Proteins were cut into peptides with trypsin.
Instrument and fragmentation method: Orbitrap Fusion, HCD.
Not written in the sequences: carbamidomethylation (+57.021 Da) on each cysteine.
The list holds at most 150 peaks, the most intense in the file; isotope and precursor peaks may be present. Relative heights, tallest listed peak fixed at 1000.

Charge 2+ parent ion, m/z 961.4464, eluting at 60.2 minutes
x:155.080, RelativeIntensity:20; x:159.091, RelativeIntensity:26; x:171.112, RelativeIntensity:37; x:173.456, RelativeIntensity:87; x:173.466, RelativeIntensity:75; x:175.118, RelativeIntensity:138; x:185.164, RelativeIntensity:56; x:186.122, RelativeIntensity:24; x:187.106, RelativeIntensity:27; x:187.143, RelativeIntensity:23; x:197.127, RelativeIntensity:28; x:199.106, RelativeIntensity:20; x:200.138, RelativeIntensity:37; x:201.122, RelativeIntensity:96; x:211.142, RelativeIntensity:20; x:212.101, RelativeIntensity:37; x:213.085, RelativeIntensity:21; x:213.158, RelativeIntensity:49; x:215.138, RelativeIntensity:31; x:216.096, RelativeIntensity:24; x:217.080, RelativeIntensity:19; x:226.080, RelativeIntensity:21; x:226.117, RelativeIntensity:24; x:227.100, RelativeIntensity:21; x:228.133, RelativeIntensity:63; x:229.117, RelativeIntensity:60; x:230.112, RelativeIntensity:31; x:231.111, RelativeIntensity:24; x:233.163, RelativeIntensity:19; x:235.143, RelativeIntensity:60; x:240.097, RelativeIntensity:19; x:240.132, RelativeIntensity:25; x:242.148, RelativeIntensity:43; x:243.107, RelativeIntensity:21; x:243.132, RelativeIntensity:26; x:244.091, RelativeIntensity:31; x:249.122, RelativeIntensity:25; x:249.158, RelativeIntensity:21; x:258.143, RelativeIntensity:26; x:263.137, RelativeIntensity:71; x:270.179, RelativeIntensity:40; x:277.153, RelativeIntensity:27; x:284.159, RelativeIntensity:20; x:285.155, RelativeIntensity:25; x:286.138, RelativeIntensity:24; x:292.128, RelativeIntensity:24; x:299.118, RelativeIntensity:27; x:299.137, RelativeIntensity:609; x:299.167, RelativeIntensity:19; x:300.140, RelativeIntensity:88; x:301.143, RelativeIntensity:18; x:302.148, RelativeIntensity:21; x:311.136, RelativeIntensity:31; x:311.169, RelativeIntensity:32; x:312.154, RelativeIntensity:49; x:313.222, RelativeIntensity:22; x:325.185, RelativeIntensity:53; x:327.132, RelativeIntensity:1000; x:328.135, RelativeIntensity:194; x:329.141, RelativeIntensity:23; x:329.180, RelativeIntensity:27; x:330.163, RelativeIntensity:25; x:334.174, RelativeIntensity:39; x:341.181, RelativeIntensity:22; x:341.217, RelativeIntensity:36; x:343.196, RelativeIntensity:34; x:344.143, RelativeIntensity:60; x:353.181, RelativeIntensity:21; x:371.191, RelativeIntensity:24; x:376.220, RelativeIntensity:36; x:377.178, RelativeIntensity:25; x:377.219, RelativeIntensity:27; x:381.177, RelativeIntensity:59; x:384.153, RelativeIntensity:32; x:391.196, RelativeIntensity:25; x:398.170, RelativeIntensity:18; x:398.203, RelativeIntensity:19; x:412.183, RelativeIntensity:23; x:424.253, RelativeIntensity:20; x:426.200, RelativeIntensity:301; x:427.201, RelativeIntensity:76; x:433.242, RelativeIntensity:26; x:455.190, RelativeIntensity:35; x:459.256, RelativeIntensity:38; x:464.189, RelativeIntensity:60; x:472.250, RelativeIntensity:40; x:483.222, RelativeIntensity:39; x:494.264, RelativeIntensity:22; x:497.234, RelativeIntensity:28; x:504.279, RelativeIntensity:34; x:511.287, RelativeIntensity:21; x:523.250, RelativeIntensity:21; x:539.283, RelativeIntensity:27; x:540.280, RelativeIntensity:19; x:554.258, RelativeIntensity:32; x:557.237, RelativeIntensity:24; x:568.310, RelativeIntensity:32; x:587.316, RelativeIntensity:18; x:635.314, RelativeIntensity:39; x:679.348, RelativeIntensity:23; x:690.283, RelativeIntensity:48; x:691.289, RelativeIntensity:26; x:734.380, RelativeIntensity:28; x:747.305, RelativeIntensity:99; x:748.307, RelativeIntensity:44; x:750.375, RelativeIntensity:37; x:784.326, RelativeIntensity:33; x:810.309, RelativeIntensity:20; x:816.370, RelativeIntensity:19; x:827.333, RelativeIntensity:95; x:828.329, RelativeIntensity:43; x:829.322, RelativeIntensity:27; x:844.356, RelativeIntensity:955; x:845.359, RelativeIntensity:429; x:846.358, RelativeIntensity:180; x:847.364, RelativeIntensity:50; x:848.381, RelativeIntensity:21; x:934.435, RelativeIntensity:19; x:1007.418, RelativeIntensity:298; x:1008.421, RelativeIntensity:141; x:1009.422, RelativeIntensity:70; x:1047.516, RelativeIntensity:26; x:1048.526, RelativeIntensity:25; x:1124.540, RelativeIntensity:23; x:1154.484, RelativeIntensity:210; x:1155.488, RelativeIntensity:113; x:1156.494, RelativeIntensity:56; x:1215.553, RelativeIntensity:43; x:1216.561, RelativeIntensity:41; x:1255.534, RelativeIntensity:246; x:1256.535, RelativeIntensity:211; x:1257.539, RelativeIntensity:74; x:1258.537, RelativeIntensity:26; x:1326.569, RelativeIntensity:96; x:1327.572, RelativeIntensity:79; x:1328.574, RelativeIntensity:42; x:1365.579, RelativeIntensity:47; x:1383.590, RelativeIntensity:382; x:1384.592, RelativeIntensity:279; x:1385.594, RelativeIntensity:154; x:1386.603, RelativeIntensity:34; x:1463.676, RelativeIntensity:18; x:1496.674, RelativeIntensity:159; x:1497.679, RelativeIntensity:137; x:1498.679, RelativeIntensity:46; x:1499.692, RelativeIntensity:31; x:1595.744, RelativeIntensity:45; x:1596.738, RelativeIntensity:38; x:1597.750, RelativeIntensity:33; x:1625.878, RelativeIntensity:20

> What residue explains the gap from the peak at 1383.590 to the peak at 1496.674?
They sit 113.084 apart, and that matches leucine or isoleucine (L/I) (residue mass 113.084).

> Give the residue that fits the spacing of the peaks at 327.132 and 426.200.
The observed gap, 99.068, agrees with the residue mass of valine (V), 99.068.

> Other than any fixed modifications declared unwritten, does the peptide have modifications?
Modifications to report: none.

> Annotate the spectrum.
y1 +R (175.118), y3 +CE (464.189), y5 +PE (690.283), y6 +G (747.305), y7 +P (844.356), y8 +Y (1007.418), y9 +F (1154.484), y10 +T (1255.534), y11 +A (1326.569), y12 +G (1383.590), y13 +L (1496.674), y14 +V (1595.744), b2 +YY (327.132), b3 +V (426.200), b4 +L (539.283), y7-17 (827.333), y12-18 (1365.579), b7-18 (750.375), a2 (299.137), a3 (398.203), a4 (511.287), PG internal (155.080), LG internal (171.112), VL-28 internal (185.164), PE-28 internal (199.106), GAT-18 internal (212.101), VL internal (213.158), PE internal (227.100), GAT internal (230.112), TF-18 internal (231.111), YV-28 internal (235.143), LGA internal (242.148), TF internal (249.122), YV internal (263.137), VLG internal (270.179), FY internal (311.136), VLGA internal (341.217), LGAT internal (343.196), YVL internal (376.220), GATF internal (377.178), PGPE internal (381.177), TFY internal (412.183), YVLG internal (433.242), ATFY internal (483.222), a2 13C (300.140), a2 13C2 (301.143), b2 13C (328.135), b2 13C2 (329.141), b3 13C (427.201), y5 13C (691.289), y6 13C (748.307), y7-17 13C (828.329), y7 13C (845.359), y7 13C2 (846.358), y7 13C3 (847.364), y8 13C (1008.421), y8 13C2 (1009.422), y9 13C (1155.488), y9 13C2 (1156.494), y10 13C (1256.535), y10 13C2 (1257.539), y10 13C3 (1258.537), y11 13C (1327.572), y11 13C2 (1328.574), y12 13C (1384.592), y12 13C2 (1385.594), y12 13C3 (1386.603), y13 13C (1497.679), y13 13C2 (1498.679), y13 13C3 (1499.692), y14 13C (1596.738), y14 13C2 (1597.750)

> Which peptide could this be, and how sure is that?
YYVLGATFYPGPECER (99%)

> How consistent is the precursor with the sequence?
The calculated m/z is 961.4431, so the error is +3.4 ppm.

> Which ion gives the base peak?
At m/z 327.132 the ion is b2, which denotes the first 2 residues (YY), charge 1+.